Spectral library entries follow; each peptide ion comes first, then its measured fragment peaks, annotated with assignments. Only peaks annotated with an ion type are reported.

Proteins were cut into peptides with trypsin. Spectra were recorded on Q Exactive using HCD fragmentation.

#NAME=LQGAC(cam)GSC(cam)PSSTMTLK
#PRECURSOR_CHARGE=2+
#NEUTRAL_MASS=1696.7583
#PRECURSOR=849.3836
#m/e	Int.	assignment
129.102	7	y1-18
133.043	9	imm. C(cam)
147.112	13	y1
225.122	24	b2-17
242.149	67	b2
257.123	10	QGA internal
260.196	10	y2
289.095	11	GAC(cam) internal
299.170	46	b3
342.212	11	a4
361.243	16	y3
370.207	22	b4
492.284	10	y4
530.236	9	b5
593.329	10	y5
656.282	9	b7-18
664.782	19	y12(2+)
680.361	11	y6
728.812	15	y14(2+)
783.837	14	y15-18(2+)
792.841	13	y15(2+)
834.315	7	b8
840.377	10	parent-18(2+)
840.876	13	parent-17(2+)
864.445	97	y8
1024.476	39	y9
1111.508	25	y10
1168.527	68	y11
1328.558	61	y12
1399.596	14	y13
1456.616	100	y14
Conf.: near certain, 99%

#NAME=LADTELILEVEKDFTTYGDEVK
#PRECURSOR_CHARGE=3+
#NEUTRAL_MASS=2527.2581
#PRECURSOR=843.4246
#m/e	Int.	assignment
185.128	65	b2
300.154	47	b3
459.207	21	DTEL internal
530.244	22	b5
547.270	22	y5
643.328	24	b6
710.328	19	y6
811.376	23	y7
830.385	19	y14(2+)
886.929	49	y15(2+)
912.426	25	y8
943.471	44	y16(2+)
1000.014	52	y17(2+)
1064.535	31	y18(2+)
1115.057	30	y19(2+)
1172.573	100	y20(2+)
1174.521	32	y10
1208.093	55	y21(2+)
1431.658	20	y12
Conf.: near certain, 99%

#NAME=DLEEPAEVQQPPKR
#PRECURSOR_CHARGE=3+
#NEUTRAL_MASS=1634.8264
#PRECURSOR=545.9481
#m/e	Int.	assignment
141.102	9	PA-28 internal
169.096	12	PA internal
175.118	17	y1
201.087	9	AE internal
201.123	100	a2
229.117	35	b2
259.091	10	EE internal
298.139	14	EPA internal
358.159	14	b3
397.207	7	PAEV internal
497.318	42	y4
575.320	86	y10(2+)
625.375	15	y5
630.835	20	y11-18(2+)
639.841	7	y11(2+)
704.362	10	y12(2+)
753.434	23	y6
852.502	14	y7
981.544	10	y8
1052.587	7	y9
Conf.: near certain, 99%